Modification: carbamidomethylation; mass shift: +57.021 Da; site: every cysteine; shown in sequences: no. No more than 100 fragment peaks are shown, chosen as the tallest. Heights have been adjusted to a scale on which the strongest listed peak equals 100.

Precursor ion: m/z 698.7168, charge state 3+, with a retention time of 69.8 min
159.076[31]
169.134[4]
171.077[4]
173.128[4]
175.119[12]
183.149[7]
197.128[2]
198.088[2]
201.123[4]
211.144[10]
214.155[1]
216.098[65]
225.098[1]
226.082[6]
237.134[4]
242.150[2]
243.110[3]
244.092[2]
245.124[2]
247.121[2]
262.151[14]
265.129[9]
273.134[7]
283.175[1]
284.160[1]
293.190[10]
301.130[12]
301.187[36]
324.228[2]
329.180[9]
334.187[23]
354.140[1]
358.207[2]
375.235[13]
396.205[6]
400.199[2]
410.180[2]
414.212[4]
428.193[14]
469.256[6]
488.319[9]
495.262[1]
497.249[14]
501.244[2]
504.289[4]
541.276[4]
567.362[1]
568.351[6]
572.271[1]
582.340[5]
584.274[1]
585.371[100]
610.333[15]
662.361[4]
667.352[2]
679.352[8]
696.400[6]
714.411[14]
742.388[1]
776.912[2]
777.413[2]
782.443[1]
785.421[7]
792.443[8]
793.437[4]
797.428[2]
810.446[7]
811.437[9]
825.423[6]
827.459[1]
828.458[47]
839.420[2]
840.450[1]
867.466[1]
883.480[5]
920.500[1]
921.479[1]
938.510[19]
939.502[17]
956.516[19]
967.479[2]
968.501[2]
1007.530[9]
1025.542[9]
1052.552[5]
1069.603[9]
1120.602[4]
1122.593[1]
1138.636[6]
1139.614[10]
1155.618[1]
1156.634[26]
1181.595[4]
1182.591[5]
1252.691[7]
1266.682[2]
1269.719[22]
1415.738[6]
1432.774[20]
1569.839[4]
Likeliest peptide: SAGIPVHYLSLQNEPLLSR, probability 0.99
Modified residues: none; Theoretical neutral mass: 2093.1269 Da; Mass error: +0.8 ppm; Explained intensity: 83%; From protein: Glucosylceramidase (DPMN_085471, A0A9D4BLY6); Position in protein: 215-233; Taxon: Dreissena polymorpha; Observed mass: 2093.129 Da
Peaks accounted for:
- b2, 159.076
- int(PV-28), 169.134
- int(LS-28), 173.128
- y1, 175.119
- int(IP-28), 183.149
- int(PV), 197.128
- b3-18, 198.088
- int(LS), 201.123
- int(IP), 211.144
- int(LQ-28), 214.155
- b3, 216.098
- int(NE-18), 226.082
- int(VH), 237.134
- int(LQ), 242.150
- int(QN), 243.110
- int(NE), 244.092
- y2-17, 245.124
- y2, 262.151
- int(HY-28), 273.134
- y5^2, 293.190
- int(HY), 301.130
- a4, 301.187
- int(PLL), 324.228
- b4, 329.180
- int(PVH), 334.187
- y3-17, 358.207
- y3, 375.235
- int(VHY), 400.199
- int(HYL), 414.212
- y4, 488.319
- int(PVHY), 497.249
- int(HYLS), 501.244
- y5-18, 567.362
- y5-17, 568.351
- y5, 585.371
- int(PVHYL), 610.333
- b7, 662.361
- y6-18, 696.400
- y6, 714.411
- y13-17^2, 776.912
- y13-17^2 13C, 777.413
- y13^2, 785.421
- a8, 797.428
- y7-18, 810.446
- y7-17, 811.437
- b8, 825.423
- y7, 828.458
- y15^2, 883.480
- b9-18, 920.500
- b9, 938.510
- y8, 956.516
- b10-18, 1007.530
- b10, 1025.542
- y9, 1069.603
- y10-17, 1139.614
- y10, 1156.634
- y11-17, 1252.691
- b12, 1266.682
- y11, 1269.719
- y12, 1432.774
- y13, 1569.839

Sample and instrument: Species of origin: Dreissena polymorpha. Hemolymph centrifuged into hemocytes (Tri-reagent extraction) and plasma (acetone precipitation); short SDS-PAGE migration, single band, trypsin digestion; nanoLC C18 90 min gradient, Q Exactive HF data-dependent Top20, spectral counting. For digestion, trypsin was used. Instrument used: Q Exactive HF.